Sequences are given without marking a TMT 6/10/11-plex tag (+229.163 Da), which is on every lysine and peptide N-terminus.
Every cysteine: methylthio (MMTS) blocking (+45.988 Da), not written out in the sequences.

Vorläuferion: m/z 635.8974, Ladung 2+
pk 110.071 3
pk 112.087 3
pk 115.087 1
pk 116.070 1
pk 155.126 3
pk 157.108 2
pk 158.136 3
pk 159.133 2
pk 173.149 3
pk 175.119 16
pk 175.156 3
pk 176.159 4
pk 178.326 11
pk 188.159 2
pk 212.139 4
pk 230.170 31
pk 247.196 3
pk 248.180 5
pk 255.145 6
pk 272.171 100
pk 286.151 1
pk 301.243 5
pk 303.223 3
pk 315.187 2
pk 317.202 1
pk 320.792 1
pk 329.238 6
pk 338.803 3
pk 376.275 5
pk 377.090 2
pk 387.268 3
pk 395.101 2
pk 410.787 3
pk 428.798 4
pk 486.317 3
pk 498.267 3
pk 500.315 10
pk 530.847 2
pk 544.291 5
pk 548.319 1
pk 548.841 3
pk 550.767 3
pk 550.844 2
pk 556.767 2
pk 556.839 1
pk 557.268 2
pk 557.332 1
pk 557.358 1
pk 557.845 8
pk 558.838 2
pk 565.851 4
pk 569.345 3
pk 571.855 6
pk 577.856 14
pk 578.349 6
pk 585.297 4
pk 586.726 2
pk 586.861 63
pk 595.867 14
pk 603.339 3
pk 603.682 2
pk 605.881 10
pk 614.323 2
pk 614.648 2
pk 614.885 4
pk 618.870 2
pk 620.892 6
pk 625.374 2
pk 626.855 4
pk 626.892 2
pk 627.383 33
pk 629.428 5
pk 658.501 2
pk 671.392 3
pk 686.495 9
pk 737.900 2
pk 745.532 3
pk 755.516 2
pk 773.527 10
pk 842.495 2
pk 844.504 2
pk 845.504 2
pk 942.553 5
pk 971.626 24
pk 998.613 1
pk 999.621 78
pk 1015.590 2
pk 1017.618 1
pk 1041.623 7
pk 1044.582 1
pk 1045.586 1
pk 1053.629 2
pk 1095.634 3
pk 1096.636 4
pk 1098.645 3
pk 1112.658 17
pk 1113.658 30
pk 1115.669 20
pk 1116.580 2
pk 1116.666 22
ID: VKSPEPR
Assignment confidence: 80%
Not ruled out: something else [20%]
Observed mass: 1269.780 Da
Explained peaks: 112.09 -> immonium R-NH3, 157.11 -> y1-H2O, 175.12 -> y1, 230.17 -> cleaved tag, 255.15 -> y2-NH3, 272.17 -> y2, 301.24 -> a1, 329.24 -> b1, 498.27 -> y4, 500.32 -> b5++, 548.84 -> b6++, 585.30 -> y5, 626.89 -> prec-H2O++, 627.38 -> prec-NH3++, 658.50 -> a2, 671.39 -> int KSPE, 686.50 -> b2, 745.53 -> a3, 755.52 -> b3-H2O, 773.53 -> b3, 942.55 -> y6, 971.63 -> a5, 999.62 -> b5

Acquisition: The sample comes from Mus musculus. Sample details: strain: C57BL/6J; material: quadriceps muscle; extract: TiO2 phosphopeptide enrichment (acetyl-lysine flow-through); sex: male; mixed groups: young, aged, aged + Corylin, pooled reference. The digest was prepared with trypsin. Data were collected on Orbitrap Fusion Lumos.